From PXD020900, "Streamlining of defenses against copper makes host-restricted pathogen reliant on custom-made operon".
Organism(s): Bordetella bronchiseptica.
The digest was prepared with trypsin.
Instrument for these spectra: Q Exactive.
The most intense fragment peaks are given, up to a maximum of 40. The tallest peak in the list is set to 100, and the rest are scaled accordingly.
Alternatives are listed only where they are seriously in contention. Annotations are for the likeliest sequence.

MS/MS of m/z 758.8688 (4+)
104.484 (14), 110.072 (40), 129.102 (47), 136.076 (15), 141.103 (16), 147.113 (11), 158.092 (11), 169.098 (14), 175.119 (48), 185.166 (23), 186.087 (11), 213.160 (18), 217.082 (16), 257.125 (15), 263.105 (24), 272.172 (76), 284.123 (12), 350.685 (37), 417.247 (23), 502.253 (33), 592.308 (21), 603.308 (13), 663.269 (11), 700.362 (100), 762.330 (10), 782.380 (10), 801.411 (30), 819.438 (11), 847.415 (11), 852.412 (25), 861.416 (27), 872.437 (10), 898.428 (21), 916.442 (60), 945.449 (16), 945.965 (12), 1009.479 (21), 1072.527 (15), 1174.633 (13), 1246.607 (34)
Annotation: 110.072 is H immonium, 141.103 is int. AP-CO, 158.092 is y1-NH3, 169.098 is int. AP, 175.119 is y1, 185.166 is int. VI-CO, 213.160 is int. VI, 217.082 is int. TD, 284.123 is int. PAD, 350.685 is y6++, 417.247 is y3, 603.308 is y5, 663.269 is b6, 700.362 is y6, 762.330 is b7, 782.380 is b14++, 801.411 is y7, 852.412 is b16-H2O++, 861.416 is b16++, 898.428 is y8-H2O, 916.442 is y8, 945.449 is b18++, 1009.479 is b20++, 1072.527 is y10
Possible peptides:
- AMEHGHVIVVHHTDSAPAAGVDTPADLER (90%)
Modified residues: none; Molecular formula: C129H202N40O43S; Calculated mass: 3031.4570 Da; Error: -3.6 ppm; Matched intensity: 63%; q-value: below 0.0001; Protein: 3-deoxy-manno-octulosonate cytidylyltransferase (kdsB, Q7WKU7); Residues: 217-245; Taxon: Bordetella bronchiseptica